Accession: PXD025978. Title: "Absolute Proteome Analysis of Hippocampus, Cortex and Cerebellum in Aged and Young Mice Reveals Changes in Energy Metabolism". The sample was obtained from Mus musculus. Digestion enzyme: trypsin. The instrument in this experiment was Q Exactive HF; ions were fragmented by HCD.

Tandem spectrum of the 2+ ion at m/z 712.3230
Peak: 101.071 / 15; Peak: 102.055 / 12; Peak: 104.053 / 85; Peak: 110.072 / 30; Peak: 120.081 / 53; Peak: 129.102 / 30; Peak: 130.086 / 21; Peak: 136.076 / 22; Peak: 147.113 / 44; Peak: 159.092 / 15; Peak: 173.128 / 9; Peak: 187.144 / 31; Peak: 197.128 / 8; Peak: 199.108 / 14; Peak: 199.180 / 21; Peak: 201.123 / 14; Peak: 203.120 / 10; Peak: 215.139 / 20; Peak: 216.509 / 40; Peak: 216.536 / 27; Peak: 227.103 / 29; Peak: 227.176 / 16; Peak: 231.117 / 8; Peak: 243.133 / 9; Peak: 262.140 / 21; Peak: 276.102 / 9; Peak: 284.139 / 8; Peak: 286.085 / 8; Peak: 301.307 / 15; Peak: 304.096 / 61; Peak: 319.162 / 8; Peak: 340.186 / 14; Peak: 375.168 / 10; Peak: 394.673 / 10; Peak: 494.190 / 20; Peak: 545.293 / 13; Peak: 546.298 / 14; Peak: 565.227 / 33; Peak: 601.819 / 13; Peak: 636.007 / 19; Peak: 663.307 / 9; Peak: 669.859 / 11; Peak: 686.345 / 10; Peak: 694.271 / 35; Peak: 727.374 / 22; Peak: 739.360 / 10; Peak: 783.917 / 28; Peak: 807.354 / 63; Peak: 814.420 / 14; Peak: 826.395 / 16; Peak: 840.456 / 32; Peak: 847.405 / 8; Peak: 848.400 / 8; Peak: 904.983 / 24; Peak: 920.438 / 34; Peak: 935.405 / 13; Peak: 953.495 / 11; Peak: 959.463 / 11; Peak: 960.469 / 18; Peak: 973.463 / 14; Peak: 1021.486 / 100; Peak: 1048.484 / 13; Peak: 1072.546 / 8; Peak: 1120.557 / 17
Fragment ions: 102.055 (immonium E), 104.053 (immonium M), 129.102 (y1-H2O), 130.086 (y1-NH3), 147.113 (y1), 262.140 (y2), 276.102 (a3), 286.085 (b3-H2O), 304.096 (b3), 494.190 (y4), 565.227 (y5), 694.271 (y6), 807.354 (y7), 920.438 (y8), 1021.486 (y9), 1120.557 (y10)
Assignment: GDMVTILEACEDK, probability 0.99
PTMs: none; Calculated monoisotopic mass: 1422.6371 Da; Backbone bonds with an ion: 9 of 12; Precursor neutral mass: 1422.631 Da; Order not fixed by the main ion series: G1-M3, C10-E11